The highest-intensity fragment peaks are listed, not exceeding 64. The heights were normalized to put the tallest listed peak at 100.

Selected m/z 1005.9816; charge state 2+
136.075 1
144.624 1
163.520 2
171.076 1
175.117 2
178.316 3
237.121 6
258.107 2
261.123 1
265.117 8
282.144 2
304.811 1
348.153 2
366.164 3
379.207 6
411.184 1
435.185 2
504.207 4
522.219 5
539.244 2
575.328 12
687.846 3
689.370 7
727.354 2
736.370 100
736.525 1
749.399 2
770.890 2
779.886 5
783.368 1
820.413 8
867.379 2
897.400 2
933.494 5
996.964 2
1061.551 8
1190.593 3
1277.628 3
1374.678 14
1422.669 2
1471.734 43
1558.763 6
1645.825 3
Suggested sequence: TYTSSPPSEQIMNPVGFR - 99%
Calculated mass: 2009.9517 Da | Precursor error: -1.5 ppm | Intensity explained: 90% | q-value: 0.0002 | Specificity: one end was not made by the enzyme | Residues the ladder does not order: T1-Y2, P14-V15, G16-F17
Fragment assignments: immonium Y 136.075, y1+ 175.117, a2+ 237.121, int EQ 258.107, b2+ 265.117, int SPP 282.144, b3-H2O+ 348.153, b3+ 366.164, y3+ 379.207, int PPSE 411.184, b4-H2O+ 435.185, b5-H2O+ 522.219, int PPSEQ 539.244, y5+ 575.328, y12++ 687.846, y6+ 689.370, y13++ 736.370, y14++ 779.886, y7+ 820.413, y8+ 933.494, prec-H2O++ 996.964, y9+ 1061.551, y10+ 1190.593, y11+ 1277.628, y12+ 1374.678, y13+ 1471.734, y14+ 1558.763

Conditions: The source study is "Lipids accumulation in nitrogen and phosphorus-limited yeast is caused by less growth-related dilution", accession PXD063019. Organisms in this study: Yarrowia lipolytica and Rhodotorula toruloides. Conditions of this sample: strain: IFO0880; material: cells; method: label-free data-dependent acquisition, Orbitrap Fusion Lumos. The peptides result from digestion with trypsin. Precursors were fragmented using HCD.